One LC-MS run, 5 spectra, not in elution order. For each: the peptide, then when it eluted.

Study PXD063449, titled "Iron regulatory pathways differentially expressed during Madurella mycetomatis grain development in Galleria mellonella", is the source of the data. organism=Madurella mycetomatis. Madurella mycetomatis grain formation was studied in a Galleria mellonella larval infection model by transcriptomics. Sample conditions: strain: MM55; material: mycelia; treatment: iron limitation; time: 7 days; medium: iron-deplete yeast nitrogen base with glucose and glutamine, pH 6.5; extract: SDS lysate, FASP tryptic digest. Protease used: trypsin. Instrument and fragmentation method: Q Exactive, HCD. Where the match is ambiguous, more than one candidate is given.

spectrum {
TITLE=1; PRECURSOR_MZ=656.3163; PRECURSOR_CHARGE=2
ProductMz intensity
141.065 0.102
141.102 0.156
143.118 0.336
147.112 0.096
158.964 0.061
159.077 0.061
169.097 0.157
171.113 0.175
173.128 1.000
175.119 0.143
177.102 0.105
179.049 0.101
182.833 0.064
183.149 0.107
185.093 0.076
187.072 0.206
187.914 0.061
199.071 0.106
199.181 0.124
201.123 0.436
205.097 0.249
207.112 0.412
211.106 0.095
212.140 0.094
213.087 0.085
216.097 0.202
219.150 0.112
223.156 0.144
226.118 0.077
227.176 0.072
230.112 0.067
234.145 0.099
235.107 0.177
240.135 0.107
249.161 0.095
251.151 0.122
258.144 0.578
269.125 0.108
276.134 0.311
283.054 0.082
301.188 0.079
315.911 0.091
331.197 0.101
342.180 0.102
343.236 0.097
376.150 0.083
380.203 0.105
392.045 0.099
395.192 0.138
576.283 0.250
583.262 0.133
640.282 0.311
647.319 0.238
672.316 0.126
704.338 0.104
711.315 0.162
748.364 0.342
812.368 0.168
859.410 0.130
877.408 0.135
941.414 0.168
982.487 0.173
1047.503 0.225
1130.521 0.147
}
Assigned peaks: {"147.11": "y1 +K", "395.19": "y3 +M[Oxidation]T", "583.26": "y5 +GM", "640.28": "y6 +G", "711.32": "y7 +A", "812.37": "y8 +T", "941.41": "y9 +E", "201.12": "b2 +SL", "258.14": "b3 +G", "331.20": "y3-CH4SO", "576.28": "y6-CH4SO", "748.36": "y8-CH4SO", "877.41": "y9-CH4SO", "240.14": "b3-H2O", "173.13": "a2", "647.32": "precursor-H2O²⁺", "230.11": "TAG internal"}
Top hit: SLGIETAGGMM[Oxidation]TK, very likely, 85%; alternatively SLGIETAGGM[Oxidation]MTK, long shot, 10%
RT: 33.1 min

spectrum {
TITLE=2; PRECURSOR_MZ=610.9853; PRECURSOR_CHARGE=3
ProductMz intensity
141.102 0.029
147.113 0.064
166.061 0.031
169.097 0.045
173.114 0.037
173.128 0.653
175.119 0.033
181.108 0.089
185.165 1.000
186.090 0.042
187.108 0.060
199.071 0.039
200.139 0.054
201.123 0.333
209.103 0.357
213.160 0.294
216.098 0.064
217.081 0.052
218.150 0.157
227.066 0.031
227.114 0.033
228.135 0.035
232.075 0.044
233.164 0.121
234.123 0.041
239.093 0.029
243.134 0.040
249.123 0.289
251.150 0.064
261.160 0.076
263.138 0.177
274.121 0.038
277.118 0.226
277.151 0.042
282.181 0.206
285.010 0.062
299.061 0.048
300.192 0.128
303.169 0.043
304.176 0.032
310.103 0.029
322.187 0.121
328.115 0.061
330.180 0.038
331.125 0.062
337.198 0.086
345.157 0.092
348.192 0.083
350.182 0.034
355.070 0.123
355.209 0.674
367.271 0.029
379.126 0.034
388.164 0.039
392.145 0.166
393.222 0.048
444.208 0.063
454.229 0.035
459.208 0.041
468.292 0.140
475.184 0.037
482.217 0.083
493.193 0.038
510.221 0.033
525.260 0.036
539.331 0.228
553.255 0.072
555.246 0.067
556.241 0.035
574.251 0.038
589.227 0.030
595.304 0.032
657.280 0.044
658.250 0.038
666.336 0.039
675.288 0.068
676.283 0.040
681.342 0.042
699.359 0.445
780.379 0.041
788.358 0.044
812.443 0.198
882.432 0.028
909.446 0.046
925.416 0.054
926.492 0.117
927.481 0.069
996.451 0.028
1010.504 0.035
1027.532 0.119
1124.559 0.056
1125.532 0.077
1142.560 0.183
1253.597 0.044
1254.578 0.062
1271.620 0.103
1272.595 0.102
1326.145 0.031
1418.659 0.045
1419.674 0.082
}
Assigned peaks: {"147.11": "y1 +K", "218.15": "y2 +A", "355.21": "y3 +H", "468.29": "y4 +I", "539.33": "y5 +A", "699.36": "y6 +C[Carbamidomethyl]", "350.18": "y6²⁺", "812.44": "y7 +L", "926.49": "y8 +N", "1027.53": "y9 +T", "1142.56": "y10 +D", "1418.66": "y12 +FE", "213.16": "b2 +LV", "300.19": "b3 +S", "200.14": "y2-H2O", "201.12": "y2-NH3", "337.20": "y3-H2O", "1010.50": "y9-NH3", "1124.56": "y10-H2O", "1125.53": "y10-NH3", "1253.60": "y11-H2O", "1254.58": "y11-NH3", "282.18": "b3-H2O", "185.17": "a2", "169.10": "VS-H2O internal", "181.11": "HA-CO internal", "187.11": "VS internal", "199.07": "DT-H2O internal", "209.10": "HA internal", "216.10": "TN internal", "217.08": "DT internal", "228.14": "NL internal", "232.08": "C[Carbamidomethyl]A internal", "233.16": "LF-CO internal", "249.12": "FE-CO internal", "251.15": "IH internal", "261.16": "LF internal", "274.12": "LC[Carbamidomethyl] internal", "277.12": "FE internal", "322.19": "AIH internal", "330.18": "SLF-H2O internal", "331.13": "DTN internal", "345.16": "LC[Carbamidomethyl]A internal", "348.19": "SLF internal", "388.16": "NLC[Carbamidomethyl] internal", "392.15": "FED internal", "393.22": "AIHA internal", "444.21": "DTNL internal", "482.22": "C[Carbamidomethyl]AIH internal", "493.19": "FEDT internal"}
Top hit: LVSLFEDTNLC[Carbamidomethyl]AIHAK, near certain, 99%
RT: 55.9 min

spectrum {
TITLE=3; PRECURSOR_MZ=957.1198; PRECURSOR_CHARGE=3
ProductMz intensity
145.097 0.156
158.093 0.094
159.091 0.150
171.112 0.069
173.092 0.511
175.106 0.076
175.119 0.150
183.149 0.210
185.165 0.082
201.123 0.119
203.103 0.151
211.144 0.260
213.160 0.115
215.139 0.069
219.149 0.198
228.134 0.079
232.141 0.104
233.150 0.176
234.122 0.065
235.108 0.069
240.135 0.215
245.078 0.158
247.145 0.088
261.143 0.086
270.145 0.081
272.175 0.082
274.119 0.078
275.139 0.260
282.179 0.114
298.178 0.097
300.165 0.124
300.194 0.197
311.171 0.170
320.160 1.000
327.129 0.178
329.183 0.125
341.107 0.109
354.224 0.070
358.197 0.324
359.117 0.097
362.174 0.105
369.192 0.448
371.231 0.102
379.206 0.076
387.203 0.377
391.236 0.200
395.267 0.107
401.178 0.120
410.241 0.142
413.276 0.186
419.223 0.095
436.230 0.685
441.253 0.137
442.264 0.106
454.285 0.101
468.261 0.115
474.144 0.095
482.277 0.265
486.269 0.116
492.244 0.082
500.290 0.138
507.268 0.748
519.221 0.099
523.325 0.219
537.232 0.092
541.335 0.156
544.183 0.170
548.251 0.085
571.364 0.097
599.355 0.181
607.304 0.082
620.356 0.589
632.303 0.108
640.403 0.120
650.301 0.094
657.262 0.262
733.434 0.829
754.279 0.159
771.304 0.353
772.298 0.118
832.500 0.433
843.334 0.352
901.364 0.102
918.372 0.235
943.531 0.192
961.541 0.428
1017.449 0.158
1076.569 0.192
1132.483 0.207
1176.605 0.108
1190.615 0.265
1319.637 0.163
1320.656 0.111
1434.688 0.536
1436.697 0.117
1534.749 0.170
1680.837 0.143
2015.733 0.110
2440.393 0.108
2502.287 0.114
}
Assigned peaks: {"175.12": "y1 +R", "232.14": "y2 +G", "379.21": "y3 +F", "436.23": "y4 +G", "507.27": "y5 +A", "620.36": "y6 +L", "733.43": "y7 +L", "832.50": "y8 +V", "961.54": "y9 +E", "1076.57": "y10 +D", "1190.62": "y11 +N", "1319.64": "y12 +E", "1434.69": "y13 +D", "1680.84": "y15 +FV", "173.09": "b2 +TA", "320.16": "b3 +F", "419.22": "b4 +V", "158.09": "y1-NH3", "943.53": "y9-H2O", "145.10": "a2", "391.24": "a4", "311.17": "VPN internal", "327.13": "PND internal", "341.11": "DEN-H2O internal", "359.12": "DEN internal", "362.17": "FVD internal", "474.14": "DEND internal", "544.18": "PNDGC[Carbamidomethyl] internal", "657.26": "PNDGC[Carbamidomethyl]L internal"}
Top hit: TAFVPNDGC[Carbamidomethyl]LNFVDENDEVLLAGFGR, near certain, 99%
RT: 92.0 min

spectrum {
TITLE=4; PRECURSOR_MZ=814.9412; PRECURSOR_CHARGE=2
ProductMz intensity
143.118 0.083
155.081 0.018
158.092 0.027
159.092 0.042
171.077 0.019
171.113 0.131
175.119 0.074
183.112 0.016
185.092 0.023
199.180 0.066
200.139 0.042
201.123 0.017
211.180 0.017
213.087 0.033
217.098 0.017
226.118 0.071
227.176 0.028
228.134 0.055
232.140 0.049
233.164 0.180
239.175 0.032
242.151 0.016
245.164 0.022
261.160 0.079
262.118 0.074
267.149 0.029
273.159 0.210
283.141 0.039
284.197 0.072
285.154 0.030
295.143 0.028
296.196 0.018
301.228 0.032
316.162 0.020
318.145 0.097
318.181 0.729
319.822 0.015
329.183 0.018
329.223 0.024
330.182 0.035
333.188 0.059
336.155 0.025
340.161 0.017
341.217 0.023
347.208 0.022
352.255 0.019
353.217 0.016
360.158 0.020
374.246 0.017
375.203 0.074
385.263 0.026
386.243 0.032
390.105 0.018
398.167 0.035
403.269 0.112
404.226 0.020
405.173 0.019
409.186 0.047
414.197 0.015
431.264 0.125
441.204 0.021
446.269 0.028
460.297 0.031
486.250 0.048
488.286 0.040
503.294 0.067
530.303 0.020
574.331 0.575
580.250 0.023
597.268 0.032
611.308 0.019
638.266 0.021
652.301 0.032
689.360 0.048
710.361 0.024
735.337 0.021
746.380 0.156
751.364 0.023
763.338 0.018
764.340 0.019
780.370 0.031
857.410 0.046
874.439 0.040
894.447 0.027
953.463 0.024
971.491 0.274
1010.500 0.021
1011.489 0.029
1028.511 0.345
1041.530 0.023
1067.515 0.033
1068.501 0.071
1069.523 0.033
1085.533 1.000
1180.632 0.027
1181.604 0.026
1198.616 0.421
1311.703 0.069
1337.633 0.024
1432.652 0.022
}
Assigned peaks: {"175.12": "y1 +R", "232.14": "y2 +G", "333.19": "y3 +T", "446.27": "y4 +L", "503.29": "y5 +G", "574.33": "y6 +A", "689.36": "y7 +D", "746.38": "y8 +G", "874.44": "y9 +Q", "971.49": "y10 +P", "486.25": "y10²⁺", "1028.51": "y11 +G", "1085.53": "y12 +G", "1198.62": "y13 +I", "1311.70": "y14 +I", "171.11": "b2 +GL", "318.18": "b3 +F", "431.26": "b4 +I", "158.09": "y1-NH3", "316.16": "y3-NH3", "857.41": "y9-NH3", "1010.50": "y11-H2O", "1011.49": "y11-NH3", "1067.52": "y12-H2O", "1068.50": "y12-NH3", "143.12": "a2", "403.27": "a4", "155.08": "GP internal", "199.18": "II-CO internal", "226.12": "PQ internal", "227.18": "II internal", "228.13": "IGG internal", "233.16": "LF-CO internal", "242.15": "AGL internal", "261.16": "LF internal", "283.14": "GPQ internal", "284.20": "IIG internal", "329.18": "GLTG internal", "340.16": "GGPQ internal", "341.22": "IIGG internal", "374.25": "LFI internal", "398.17": "PQGD internal"}
Top hit: GLFIIGGPQGDAGLTGR, near certain, 99%
RT: 65.4 min

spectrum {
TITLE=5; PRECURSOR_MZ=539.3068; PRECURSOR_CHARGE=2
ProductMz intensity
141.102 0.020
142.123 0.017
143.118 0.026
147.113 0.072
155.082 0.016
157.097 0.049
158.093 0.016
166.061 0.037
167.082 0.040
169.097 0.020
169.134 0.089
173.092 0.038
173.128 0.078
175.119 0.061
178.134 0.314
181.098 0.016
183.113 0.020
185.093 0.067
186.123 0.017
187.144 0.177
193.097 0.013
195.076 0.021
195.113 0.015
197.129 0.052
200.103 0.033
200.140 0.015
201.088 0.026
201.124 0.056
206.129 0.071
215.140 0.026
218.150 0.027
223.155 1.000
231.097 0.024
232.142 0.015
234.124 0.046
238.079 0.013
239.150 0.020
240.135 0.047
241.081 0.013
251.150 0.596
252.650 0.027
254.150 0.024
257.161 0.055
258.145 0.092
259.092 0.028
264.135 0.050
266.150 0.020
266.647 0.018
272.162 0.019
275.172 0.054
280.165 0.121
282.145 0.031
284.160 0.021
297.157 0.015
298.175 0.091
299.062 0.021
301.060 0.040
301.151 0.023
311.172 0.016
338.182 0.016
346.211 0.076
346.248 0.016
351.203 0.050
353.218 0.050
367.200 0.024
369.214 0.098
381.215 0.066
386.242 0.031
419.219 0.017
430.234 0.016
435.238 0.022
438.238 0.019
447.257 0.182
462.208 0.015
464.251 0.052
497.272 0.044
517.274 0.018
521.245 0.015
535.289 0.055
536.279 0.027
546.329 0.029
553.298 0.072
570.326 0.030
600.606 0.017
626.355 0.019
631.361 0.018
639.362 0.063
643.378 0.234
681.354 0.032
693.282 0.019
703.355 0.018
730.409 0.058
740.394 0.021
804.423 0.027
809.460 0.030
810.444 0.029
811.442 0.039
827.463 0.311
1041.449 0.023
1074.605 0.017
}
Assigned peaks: {"147.11": "y1 +K", "275.17": "y2 +Q", "346.21": "y3 +A", "447.26": "y4 +T", "546.33": "y5 +V", "643.38": "y6 +P", "730.41": "y7 +S", "827.46": "y8 +P", "251.15": "b2 +HL", "435.24": "b4 +PS", "266.65": "b5²⁺ +P", "631.36": "b6 +V", "257.16": "y2-H2O", "258.15": "y2-NH3", "430.23": "y4-NH3", "626.36": "y6-NH3", "809.46": "y8-H2O", "810.44": "y8-NH3", "223.16": "a2", "155.08": "TA-H2O internal", "157.10": "PS-CO internal", "167.08": "PS-H2O internal", "169.13": "PV-CO internal", "173.09": "TA internal", "173.13": "VT-CO internal", "183.11": "VT-H2O internal", "185.09": "PS internal", "197.13": "PV internal", "200.10": "AQ internal", "201.12": "VT internal", "254.15": "VTA-H2O internal", "264.14": "PSP-H2O internal", "266.15": "SPV-H2O internal", "272.16": "VTA internal", "280.17": "LPS-H2O internal", "282.15": "PSP internal", "284.16": "SPV internal", "298.18": "LPS internal", "301.15": "TAQ internal", "369.21": "PVTA internal", "381.22": "PSPV internal", "497.27": "PVTAQ internal", "553.30": "PSPVTA internal"}
Top hit: HLPSPVTAQK, near certain, 99%
RT: 20.2 min